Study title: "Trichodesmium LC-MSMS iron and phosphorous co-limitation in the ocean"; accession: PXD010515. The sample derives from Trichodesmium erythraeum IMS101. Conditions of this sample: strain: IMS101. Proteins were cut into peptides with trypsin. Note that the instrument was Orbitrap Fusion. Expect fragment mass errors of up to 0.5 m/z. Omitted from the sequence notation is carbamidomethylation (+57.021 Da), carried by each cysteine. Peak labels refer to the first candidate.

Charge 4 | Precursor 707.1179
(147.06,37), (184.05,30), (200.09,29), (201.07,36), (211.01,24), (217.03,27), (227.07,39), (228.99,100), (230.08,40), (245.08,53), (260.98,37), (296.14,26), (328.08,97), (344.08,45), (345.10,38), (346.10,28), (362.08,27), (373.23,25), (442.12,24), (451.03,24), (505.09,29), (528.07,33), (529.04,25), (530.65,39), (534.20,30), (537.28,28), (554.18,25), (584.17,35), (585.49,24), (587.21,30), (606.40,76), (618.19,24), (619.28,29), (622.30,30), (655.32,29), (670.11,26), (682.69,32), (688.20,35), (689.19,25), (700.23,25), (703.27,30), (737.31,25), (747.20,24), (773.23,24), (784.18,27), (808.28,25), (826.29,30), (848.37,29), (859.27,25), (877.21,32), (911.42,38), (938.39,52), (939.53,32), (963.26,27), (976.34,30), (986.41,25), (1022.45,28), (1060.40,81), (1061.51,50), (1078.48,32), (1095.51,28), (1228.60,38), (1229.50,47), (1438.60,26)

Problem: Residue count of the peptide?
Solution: The peptide has 26 residues.

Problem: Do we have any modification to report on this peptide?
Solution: None.

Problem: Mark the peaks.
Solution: [(147.06, "y(1)"), (201.07, "a(2)"), (211.01, "b(2)-H2O"), (228.99, "b(2)"), (328.08, "b(3)"), (373.23, "y(3)"), (530.65, "y(9)++"), (554.18, "b(5)-H2O"), (587.21, "y(10)++"), (619.28, "y(5)"), (747.20, "y(6)"), (784.18, "b(7)"), (848.37, "y(7)"), (963.26, "y(8)"), (986.41, "y(18)++"), (1060.40, "y(9)"), (1061.51, "y(9) isotope"), (1078.48, "y(20)++")]

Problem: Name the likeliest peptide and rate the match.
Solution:
  NNVPFVLAGSIRDDGPLPDTQMDLIK [0.99]

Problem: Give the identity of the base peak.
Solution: Identity of m/z 228.99: b(2) - the first 2 residues (NN), charge 1+.